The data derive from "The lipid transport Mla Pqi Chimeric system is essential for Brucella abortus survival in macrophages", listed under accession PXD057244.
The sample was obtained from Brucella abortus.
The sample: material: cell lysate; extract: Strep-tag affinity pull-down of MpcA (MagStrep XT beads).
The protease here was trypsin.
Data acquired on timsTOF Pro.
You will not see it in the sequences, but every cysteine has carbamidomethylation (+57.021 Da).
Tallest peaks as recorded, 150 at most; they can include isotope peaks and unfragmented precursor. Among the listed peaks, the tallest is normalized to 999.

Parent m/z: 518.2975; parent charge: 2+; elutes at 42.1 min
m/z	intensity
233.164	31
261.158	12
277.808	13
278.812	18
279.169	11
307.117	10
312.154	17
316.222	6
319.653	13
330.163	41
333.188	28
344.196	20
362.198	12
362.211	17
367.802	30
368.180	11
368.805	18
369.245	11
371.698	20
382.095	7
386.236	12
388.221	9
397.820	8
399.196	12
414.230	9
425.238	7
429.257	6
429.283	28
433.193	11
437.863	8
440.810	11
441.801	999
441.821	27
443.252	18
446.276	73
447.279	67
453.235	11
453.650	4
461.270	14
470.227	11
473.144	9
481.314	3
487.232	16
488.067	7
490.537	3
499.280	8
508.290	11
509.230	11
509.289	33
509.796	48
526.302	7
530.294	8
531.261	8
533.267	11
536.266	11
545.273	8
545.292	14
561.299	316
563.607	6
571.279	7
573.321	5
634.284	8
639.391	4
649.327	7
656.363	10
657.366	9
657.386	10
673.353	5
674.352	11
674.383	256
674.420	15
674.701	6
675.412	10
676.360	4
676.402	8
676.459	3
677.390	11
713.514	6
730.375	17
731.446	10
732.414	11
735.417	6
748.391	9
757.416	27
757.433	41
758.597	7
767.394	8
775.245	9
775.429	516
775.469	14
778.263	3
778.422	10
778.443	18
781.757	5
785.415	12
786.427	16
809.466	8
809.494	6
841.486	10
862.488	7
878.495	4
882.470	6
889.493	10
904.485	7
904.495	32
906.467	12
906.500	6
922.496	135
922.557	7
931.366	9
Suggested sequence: LFTIDLTGR
Estimated confidence: 99%
Formula: C47H78N12O14
Explained intensity: 44%
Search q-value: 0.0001
Source protein: Tol-Pal system protein TolB (tolB, Q57BI3)
Protein positions: 414-422
Taxon: Brucella abortus
Observed mass: 1034.580 Da
Order not shown by the fragments: T7-R9
Annotation:
* 333.188 = y3
* 446.276 = y4
* 561.299 = y5
* 674.383 = y6
* 775.429 = y7
* 388.221 = y7++
* 922.496 = y8
* 261.158 = b2
* 362.211 = b3
* 656.363 = y6-H2O
* 757.416 = y7-H2O
* 904.495 = y8-H2O
* 453.235 = y8-NH3++
* 344.196 = b3-H2O
* 233.164 = a2
* 509.289 = parent-H2O++
* 312.154 = internal TID-H2O
* 330.163 = internal TID
* 443.252 = internal TIDL